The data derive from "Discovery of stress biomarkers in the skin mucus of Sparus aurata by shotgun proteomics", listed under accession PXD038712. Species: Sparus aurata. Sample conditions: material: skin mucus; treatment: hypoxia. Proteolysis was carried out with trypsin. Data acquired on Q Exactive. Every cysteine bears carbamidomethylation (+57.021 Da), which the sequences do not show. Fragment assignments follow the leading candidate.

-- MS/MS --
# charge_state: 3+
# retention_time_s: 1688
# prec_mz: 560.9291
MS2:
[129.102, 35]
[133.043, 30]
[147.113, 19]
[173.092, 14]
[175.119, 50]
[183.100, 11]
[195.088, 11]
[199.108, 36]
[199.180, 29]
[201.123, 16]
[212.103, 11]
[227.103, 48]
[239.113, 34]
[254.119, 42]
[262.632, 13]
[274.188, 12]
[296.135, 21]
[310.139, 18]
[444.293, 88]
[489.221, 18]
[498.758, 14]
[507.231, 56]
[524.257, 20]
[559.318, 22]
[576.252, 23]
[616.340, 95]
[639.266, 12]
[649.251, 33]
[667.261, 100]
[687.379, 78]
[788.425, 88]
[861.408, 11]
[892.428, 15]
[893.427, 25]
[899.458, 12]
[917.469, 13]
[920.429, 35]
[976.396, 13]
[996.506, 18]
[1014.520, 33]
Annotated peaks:
y(1) +R 175.12
y(2) +V 274.19
y(4) +GL 444.29
y(5) +D 559.32
y(6) +G 616.34
y(7) +A 687.38
y(8) +T 788.43
y(9) +E 917.47
y(10) +P 1014.52
b(2) +HT 239.11
b(3) +G 296.14
b(5) +PN 507.23
b(5)^2+ 254.12
b(6) +C 667.26
y(9)-18 899.46
y(10)-18 996.51
y(10)-18^2+ 498.76
b(5)-18 489.22
b(6)-18 649.25
b(9)-18 976.40
a(6) 639.27
int TA 173.09
int PE-28 199.11
int PN 212.10
int PE 227.10
immonium C(cam) 133.04
Assignment: HTGPNCPETAGDGLVR
Estimated probability: 99%
Monoisotopic mass: 1679.7686 Da | Mass error: -1.8 ppm | Bonds covered: 12 of 15 | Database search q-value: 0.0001 | Residues the ladder does not order: H1-T2, P4-N5, G13-L14